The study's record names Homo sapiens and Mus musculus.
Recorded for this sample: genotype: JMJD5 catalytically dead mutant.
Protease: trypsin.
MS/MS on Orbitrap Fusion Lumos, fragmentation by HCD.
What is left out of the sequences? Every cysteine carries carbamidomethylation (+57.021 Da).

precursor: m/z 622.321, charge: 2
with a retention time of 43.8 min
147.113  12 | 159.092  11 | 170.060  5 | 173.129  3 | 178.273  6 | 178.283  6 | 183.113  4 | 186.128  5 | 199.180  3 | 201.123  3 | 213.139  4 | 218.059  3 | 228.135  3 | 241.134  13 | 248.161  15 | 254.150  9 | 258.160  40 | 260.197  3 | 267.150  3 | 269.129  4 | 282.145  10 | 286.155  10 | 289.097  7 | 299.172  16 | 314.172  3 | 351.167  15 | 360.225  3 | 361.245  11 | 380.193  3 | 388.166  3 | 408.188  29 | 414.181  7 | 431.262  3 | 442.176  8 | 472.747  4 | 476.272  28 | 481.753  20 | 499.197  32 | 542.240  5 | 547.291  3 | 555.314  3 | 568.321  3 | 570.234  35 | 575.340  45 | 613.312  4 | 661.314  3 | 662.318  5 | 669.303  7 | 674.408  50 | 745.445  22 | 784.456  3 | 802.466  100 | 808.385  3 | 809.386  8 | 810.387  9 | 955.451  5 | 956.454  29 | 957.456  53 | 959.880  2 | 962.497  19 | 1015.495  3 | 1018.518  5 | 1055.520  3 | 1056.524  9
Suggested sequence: (-17.03)-QGLCGAVVDLTK (99%)
Molecular formula: C53H90N14O18S; Calculated mass: 1242.6278 Da; Matched intensity: 58%; Protein match: DNA repair and recombination protein RAD54B (RAD54B, Q9Y620); Protein's organism: Homo sapiens; Observed mass: 1242.627 Da
Peak labels: 147.113 -> y1, 218.059 -> CG internal, 228.135 -> GAV internal, 248.161 -> y2, 254.150 -> a3, 282.145 -> b3, 289.097 -> CGA internal, 314.172 -> VVD internal, 361.245 -> y3, 388.166 -> GLCG internal, 414.181 -> a4, 442.176 -> b4, 472.747 -> y9-H2O++, 476.272 -> y4, 481.753 -> y9++, 499.197 -> b5, 542.240 -> a6, 570.234 -> b6, 575.340 -> y5, 613.312 -> parent-H2O++, 669.303 -> b7, 674.408 -> y6, 745.445 -> y7, 784.456 -> y8-H2O, 802.466 -> y8, 962.497 -> y9
Likely co-fragmented peptide: WVFFDDANVK (2+), giving 286.155 -> b2, 360.225 -> y3, 431.262 -> y4, 661.314 -> y6, 808.385 -> y7, 955.451 -> y8